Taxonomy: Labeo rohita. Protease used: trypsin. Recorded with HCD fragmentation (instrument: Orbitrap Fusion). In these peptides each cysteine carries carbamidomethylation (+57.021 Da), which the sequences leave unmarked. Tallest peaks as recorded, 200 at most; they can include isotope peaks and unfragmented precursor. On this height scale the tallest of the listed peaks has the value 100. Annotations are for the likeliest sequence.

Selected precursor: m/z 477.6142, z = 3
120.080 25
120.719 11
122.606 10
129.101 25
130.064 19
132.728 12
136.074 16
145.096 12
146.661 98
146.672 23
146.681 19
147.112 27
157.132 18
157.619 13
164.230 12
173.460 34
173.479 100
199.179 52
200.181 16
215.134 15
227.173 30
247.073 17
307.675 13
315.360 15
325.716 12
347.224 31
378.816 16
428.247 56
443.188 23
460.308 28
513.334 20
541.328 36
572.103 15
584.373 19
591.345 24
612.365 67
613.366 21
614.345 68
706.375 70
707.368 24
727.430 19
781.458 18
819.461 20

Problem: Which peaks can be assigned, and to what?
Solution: 147.11 [y1], 347.22 [y3], 460.31 [y4], 591.35 [y5], 706.38 [y6], 819.46 [y7], 428.25 [b4], 541.33 [b5], 612.37 [b6], 129.10 [y1-H2O], 614.35 [y11-H2O²⁺], 513.33 [a5], 584.37 [a6], 613.37 [b6+i]

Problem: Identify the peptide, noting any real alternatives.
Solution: {"KGEILALDMLTVK": "firm"}

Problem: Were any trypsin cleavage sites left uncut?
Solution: Uncut after K1; total 1.

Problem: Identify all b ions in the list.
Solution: b4, b5 and b6.

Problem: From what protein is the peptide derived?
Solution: Sialic acid synthase (H4Q32_018698, A0ABQ8LCX6), residues 310 to 322 (not unique: other genes encoding it, 2).